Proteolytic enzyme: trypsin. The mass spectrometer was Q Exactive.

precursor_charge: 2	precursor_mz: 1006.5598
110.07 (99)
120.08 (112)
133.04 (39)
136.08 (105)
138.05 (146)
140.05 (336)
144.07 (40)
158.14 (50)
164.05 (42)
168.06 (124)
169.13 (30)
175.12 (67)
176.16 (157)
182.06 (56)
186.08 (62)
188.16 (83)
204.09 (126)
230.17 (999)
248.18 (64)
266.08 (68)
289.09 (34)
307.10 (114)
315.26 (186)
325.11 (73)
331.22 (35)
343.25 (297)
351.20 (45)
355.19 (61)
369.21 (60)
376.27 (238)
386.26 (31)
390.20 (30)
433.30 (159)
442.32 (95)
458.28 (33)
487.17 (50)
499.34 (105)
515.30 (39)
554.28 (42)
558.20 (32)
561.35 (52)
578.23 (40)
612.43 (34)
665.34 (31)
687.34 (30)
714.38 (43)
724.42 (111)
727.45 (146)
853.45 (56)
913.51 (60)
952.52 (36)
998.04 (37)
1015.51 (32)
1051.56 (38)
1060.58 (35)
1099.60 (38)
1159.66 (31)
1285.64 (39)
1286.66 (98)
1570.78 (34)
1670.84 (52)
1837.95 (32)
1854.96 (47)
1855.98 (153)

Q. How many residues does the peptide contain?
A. It has 14 residues.

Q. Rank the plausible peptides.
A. [+229.1629]-IVGLDGEFVEYQGK[+229.1629]
Est. probability: 99%

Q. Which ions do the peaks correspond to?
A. [(376.27, "y1"), (433.30, "y2"), (561.35, "y3"), (724.42, "y4"), (853.45, "y5"), (952.52, "y6"), (1099.60, "y7"), (1285.64, "y9"), (1570.78, "y12"), (343.25, "b1"), (442.32, "b2"), (499.34, "b3"), (612.43, "b4"), (727.45, "b5"), (913.51, "b7"), (1060.58, "b8"), (1159.66, "b9"), (315.26, "a1"), (998.04, "precursor-NH3 2+"), (120.08, "immonium F"), (136.08, "immonium Y"), (230.17, "whole tag")]

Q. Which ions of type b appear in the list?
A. b1, b2, b3, b4, b5, b7, b8 and b9.

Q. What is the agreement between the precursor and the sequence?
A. Theoretical m/z = 1006.5589, thus error = +0.9 ppm.

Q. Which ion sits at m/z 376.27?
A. m/z 376.27 represents y1, namely the last residue (K), charge 1+.

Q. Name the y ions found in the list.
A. y1, y2, y3, y4, y5, y6, y7, y9 and y12.